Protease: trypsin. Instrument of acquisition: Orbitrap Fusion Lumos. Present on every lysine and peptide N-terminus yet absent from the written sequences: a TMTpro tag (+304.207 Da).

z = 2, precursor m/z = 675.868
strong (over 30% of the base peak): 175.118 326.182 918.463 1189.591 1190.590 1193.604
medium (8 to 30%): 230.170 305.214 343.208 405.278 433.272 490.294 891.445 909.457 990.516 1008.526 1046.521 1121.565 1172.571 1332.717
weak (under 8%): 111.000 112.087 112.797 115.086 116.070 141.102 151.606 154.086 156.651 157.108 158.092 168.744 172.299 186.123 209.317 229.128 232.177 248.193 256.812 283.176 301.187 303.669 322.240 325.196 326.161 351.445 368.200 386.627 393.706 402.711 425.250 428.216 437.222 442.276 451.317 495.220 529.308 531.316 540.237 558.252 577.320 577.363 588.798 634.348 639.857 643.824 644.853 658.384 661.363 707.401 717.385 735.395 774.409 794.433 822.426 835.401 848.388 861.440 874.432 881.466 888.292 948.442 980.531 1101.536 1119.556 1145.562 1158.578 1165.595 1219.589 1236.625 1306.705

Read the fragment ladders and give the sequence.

Neutral precursor mass: 1349.721 Da, from m/z 675.868 at charge 2+.

The y-ion series, read from the C-terminus, with a start of 19.018 (water plus a proton):
y1 175.118: +156.100 = R
y3 343.208: +168.090 = possibly A + P (order not shown)
y4 442.276: +99.068 = V
y5 529.308: +87.032 = S
y7 717.385: +188.077 = possibly G + M, or S + T (order not shown)
y8 774.409: +57.024 = G
y9 861.440: +87.031 = S
y10 918.463: +57.023 = G
What remains between the final y ion and the whole peptide (MH+)? 432.27 = Q with the terminal +304.21

Reading from the N-terminal end, the b series starts at a proton (1.007):
b1 433.272: +432.265 = Q with the terminal +304.21
b2 490.294: +57.022 = G
b3 577.320: +87.026 = S
b4 634.348: +57.028 = G
b5 735.395: +101.047 = T
b6 822.426: +87.031 = S
b7 909.457: +87.031 = S
b8 1008.526: +99.069 = V
Remaining mass between the last b ion and MH+ - H2O: 324.19 = an open gap

These steps get as far as QGSGTSSV[gap 168.090]R, leaving the gaps open.

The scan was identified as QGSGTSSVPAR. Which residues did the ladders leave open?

PA weighs 168.090, for the gap of 168.090.
Calculated mass 1349.722 Da; observed 1349.721 Da.

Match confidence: 99%
Interpreted peaks: y1 175.12, y3 343.21, y4 442.28, y5 529.31, y7 717.39, y8 774.41, y9 861.44, y10 918.46, b1 433.27, b2 490.29, b3 577.32, b4 634.35, b5 735.40, b6 822.43, b7 909.46, b8 1008.53, y1-H2O 157.11, y1-NH3 158.09, y2-NH3 229.13, y3-H2O 325.20, y3-NH3 326.18, y4-NH3 425.25, b7-H2O 891.45, b8-H2O 990.52, a1 405.28, a5 707.40, a6 794.43, a7 881.47, a8 980.53, immonium R-NH3 112.09, cleaved tag 305.21